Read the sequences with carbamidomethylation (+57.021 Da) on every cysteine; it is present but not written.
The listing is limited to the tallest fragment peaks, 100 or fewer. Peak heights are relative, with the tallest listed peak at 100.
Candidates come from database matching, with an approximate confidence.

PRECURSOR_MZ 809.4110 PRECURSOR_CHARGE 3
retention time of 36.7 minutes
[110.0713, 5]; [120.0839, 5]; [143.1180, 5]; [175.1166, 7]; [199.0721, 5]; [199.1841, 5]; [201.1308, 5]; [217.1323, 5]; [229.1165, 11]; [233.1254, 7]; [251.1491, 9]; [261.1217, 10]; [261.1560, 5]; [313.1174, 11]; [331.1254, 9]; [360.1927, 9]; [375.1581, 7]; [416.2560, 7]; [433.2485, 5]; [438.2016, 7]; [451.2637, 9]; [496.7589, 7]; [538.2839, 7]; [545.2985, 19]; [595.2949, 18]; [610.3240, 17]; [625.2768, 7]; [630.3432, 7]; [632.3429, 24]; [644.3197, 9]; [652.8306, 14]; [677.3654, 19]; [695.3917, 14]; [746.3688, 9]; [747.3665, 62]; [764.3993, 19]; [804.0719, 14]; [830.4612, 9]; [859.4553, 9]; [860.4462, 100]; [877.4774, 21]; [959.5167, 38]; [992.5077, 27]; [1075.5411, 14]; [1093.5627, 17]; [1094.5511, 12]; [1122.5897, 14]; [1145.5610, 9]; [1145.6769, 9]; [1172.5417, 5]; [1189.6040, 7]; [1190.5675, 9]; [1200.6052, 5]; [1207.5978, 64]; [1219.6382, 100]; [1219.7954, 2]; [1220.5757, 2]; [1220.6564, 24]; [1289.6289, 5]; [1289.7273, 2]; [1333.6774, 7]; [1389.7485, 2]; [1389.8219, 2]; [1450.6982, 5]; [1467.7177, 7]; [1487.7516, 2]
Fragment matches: 175.1166 (y1); 416.2560 (y3); 545.2985 (y4); 632.3429 (y5); 747.3665 (y6); 860.4462 (y7); 959.5167 (y8); 1122.5897 (y9); 1219.6382 (y10); 610.3240 (y10++); 1333.6774 (y11); 251.1491 (b2); 451.2637 (b4); 677.3654 (b6); 764.3993 (b7); 877.4774 (b8); 992.5077 (b9); 496.7589 (b9++); 1093.5627 (b10); 1207.5978 (b11); 652.8306 (b12++); 1467.7177 (b13); 433.2485 (b4-H2O); 217.1323 (b4-H2O++); 746.3688 (b7-H2O); 859.4553 (b8-H2O); 1075.5411 (b10-H2O); 538.2839 (b10-H2O++); 1189.6040 (b11-H2O); 1190.5675 (b11-NH3); 595.2949 (b11-H2O++); 644.3197 (b12-NH3++); 1450.6982 (b13-NH3); 313.1174 (internal DTN-H2O); 331.1254 (internal DTN); 360.1927 (internal PYV); 110.0713 (H immonium)
Plausible peptides:
* HLSLPESIDTNPYVLDSELQR (0.99)
PTMs: none; Error: -0.6 ppm; Bond coverage: 16 of 20; Protein match: Protein fluG like (CEY00_Acc03164, A0A2R6RS85); Organism: Actinidia chinensis; Neutral mass: 2425.211 Da; Stretches of unproven order: H1-L2, S3-L4, P5-E6, L19-Q20

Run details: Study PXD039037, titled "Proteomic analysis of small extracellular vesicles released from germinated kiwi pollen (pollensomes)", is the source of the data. This sample is of Actinidia chinensis origin. Extracellular vesicles (pollensomes) were isolated from the medium of kiwi pollen germinated in vitro and profiled by proteomics. The aim was to characterise the vesicle proteome and its markers such as ALIX homolog. Experimental condition: material: extracellular vesicles from pollen; treatment: germinated pollen; medium: germination medium (10% sucrose, boric acid, calcium nitrate). The protein sample was treated with trypsin for digestion. Run on TripleTOF 6600.